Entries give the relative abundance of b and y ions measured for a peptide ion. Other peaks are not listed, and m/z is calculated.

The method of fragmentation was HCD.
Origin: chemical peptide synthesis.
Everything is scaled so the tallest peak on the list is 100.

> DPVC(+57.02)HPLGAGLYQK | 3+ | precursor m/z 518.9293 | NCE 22
147.113 : 5% y1
213.087 : 22% b2
275.171 : 3% y2
276.163 : 1% y4^2
304.674 : 4% y5^2
305.126 : 2% b5^2
312.155 : 16% b3
340.192 : 3% y6^2
353.652 : 2% b6^2
368.703 : 2% y7^2
410.195 : 18% b7^2
438.235 : 12% y3
438.705 : 5% b8^2
472.186 : 3% b4
473.771 : 56% y9^2
502.735 : 3% b10^2
542.301 : 15% y10^2
551.319 : 3% y4
559.277 : 6% b11^2
608.340 : 17% y5
609.245 : 21% b5
622.316 : 97% y11^2
640.808 : 2% b12^2
671.850 : 100% y12^2
679.377 : 5% y6
704.838 : 1% b13^2
720.377 : 8% y13^2
736.399 : 38% y7
849.483 : 3% y8
946.536 : 9% y9
1004.462 : 1% b10
1117.546 : 2% b11

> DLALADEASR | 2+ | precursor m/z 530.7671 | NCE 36
175.119 : 12% y1
229.118 : 94% b2
262.151 : 3% y2
300.155 : 53% b3
333.188 : 15% y3
413.239 : 3% b4
462.231 : 45% y4
577.258 : 37% y5
648.295 : 100% y6
761.379 : 61% y7
832.416 : 59% y8

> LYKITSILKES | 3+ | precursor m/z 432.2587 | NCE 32
106.050 : 14% y1
235.092 : 9% y2
238.639 : 4% y4^2
277.155 : 13% b2
363.187 : 100% y3
405.250 : 39% b3
476.271 : 79% y4
509.811 : 18% y9^2
518.334 : 20% b4
589.356 : 15% y5
619.381 : 7% b5
676.388 : 18% y6
706.413 : 29% b6
777.435 : 29% y7
819.497 : 8% b7
890.519 : 27% y8

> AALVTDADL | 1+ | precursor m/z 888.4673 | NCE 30
132.102 : 2% y1
143.081 : 7% b2
247.129 : 6% y2
256.166 : 100% b3
318.166 : 5% y3
355.234 : 23% b4
456.282 : 9% b5
534.241 : 7% y5
571.309 : 6% b6
642.346 : 3% b7

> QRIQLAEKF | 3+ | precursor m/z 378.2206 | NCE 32
143.087 : 3% b2^2
166.086 : 43% y1
199.629 : 5% b3^2
263.658 : 6% b4^2
285.167 : 61% b2
294.181 : 93% y2
398.251 : 100% b3
423.224 : 24% y3
484.288 : 6% b8^2
494.261 : 48% y4
526.310 : 71% b4
607.345 : 14% y5
639.394 : 13% b5
839.473 : 7% b7

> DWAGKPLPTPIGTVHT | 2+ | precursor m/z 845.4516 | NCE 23
257.124 : 41% y2
302.114 : 15% b2
356.193 : 6% y3
373.151 : 35% b3
430.172 : 27% b4
514.262 : 8% y5
558.267 : 24% b5
630.869 : 9% y12^2
659.380 : 18% y13^2
694.898 : 31% y14^2
724.399 : 12% y7
768.404 : 18% b7
785.922 : 73% b15^2
787.938 : 58% y15^2
922.499 : 32% y9
966.504 : 9% b9
1132.636 : 100% y11
1176.641 : 9% b11
1433.779 : 14% b14

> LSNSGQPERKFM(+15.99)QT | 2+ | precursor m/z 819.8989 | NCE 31
201.123 : 14% b2
248.124 : 14% y2
315.166 : 9% b3
395.159 : 14% y3
402.198 : 14% b4
459.220 : 9% b5
542.228 : 9% y4
587.278 : 27% b6
619.303 : 9% y10^2
622.823 : 14% b11^2
662.819 : 18% y11^2
670.323 : 9% y5
696.340 : 23% b12^2
719.841 : 36% y12^2
760.370 : 32% b13^2
763.357 : 32% y13^2
826.424 : 14% y6
969.475 : 9% b9
1052.519 : 100% y8
1097.570 : 23% b10
1180.578 : 9% y9
1237.599 : 14% y10
1244.638 : 18% b11
1324.631 : 9% y11
1391.674 : 9% b12

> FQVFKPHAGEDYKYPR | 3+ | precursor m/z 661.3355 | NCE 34
175.119 : 16% y1
272.172 : 13% y2
276.134 : 78% b2
363.700 : 8% y5^2
375.203 : 10% b3
435.235 : 18% y3
514.246 : 6% y8^2
549.764 : 7% y9^2
563.330 : 9% y4
618.294 : 39% y10^2
666.820 : 100% y11^2
726.393 : 35% y5
730.868 : 22% y12^2
804.402 : 28% y13^2
841.420 : 16% y6
853.936 : 30% y14^2
917.965 : 5% y15^2
970.463 : 7% y7
1027.484 : 50% y8
1098.521 : 56% y9
1235.580 : 13% y10
1332.633 : 53% y11

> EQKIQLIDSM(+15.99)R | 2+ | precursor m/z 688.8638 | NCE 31
175.119 : 9% y1
258.108 : 55% b2
386.203 : 12% b3
409.186 : 47% y3
499.287 : 55% b4
524.213 : 41% y4
560.313 : 62% y9^2
627.346 : 10% b5
637.297 : 50% y5
750.381 : 69% y6
878.440 : 100% y7
968.541 : 10% b8
991.524 : 69% y8
1119.619 : 24% y9

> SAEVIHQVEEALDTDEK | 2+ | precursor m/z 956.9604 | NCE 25
276.155 : 100% y2
288.119 : 50% b3
387.187 : 100% b4
492.230 : 100% y4
637.330 : 100% b6
707.328 : 100% y12^2
763.870 : 50% y13^2
765.389 : 100% b7
1049.463 : 50% y9
1148.532 : 100% y10
1276.590 : 100% y11
1413.649 : 100% y12